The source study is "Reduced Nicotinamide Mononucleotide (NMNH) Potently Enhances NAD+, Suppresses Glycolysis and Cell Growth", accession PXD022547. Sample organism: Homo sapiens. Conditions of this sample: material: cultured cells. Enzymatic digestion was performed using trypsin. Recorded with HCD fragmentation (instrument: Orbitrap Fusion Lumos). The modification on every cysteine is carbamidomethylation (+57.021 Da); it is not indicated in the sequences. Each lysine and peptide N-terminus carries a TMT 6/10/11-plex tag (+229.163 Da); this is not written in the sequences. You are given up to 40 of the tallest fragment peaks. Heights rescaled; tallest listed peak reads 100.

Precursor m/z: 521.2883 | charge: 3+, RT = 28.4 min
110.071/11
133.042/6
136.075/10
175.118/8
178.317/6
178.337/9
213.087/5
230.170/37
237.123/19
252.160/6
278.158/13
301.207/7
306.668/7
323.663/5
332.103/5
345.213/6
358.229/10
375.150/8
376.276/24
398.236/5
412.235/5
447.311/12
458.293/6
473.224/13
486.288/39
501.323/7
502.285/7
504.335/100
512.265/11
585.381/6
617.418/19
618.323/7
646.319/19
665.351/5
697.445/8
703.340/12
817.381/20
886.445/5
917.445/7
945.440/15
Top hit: AGQCGNQIGAK
Confidence: confident
Modifications: only the fixed ones
Calculated mass: 1560.8448 Da
Mass error: -1.1 ppm
Bonds covered: 10 of 10
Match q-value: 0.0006
Observed mass: 1560.843 Da
Specificity: one end was not made by the enzyme
Residues the ladder does not order: none
Peaks accounted for:
- 133.042: imm. C(cam)
- 230.170: cleaved tag
- 301.207: b1
- 332.103: internal CGN
- 358.229: b2
- 376.276: y1
- 447.311: y2
- 458.293: a3
- 486.288: b3
- 504.335: y3
- 617.418: y4
- 618.323: a4
- 646.319: b4
- 703.340: b5
- 817.381: b6
- 917.445: a7
- 945.440: b7